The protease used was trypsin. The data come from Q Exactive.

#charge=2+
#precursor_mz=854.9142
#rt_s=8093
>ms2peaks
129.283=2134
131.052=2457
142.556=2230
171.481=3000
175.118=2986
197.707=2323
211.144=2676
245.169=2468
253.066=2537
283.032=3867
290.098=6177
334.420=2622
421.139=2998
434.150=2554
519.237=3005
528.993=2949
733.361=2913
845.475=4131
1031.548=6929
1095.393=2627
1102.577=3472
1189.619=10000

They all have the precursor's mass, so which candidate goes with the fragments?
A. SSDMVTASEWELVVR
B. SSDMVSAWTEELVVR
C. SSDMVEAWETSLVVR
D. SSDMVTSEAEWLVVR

SSDMVSAWTEELVVR, labeled B.

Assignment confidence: 99%
Assignments: 175.12: y1 | 290.10: b3 | 421.14: b4 | 845.48: y7 | 1031.55: y8 | 1102.58: y9 | 1189.62: y10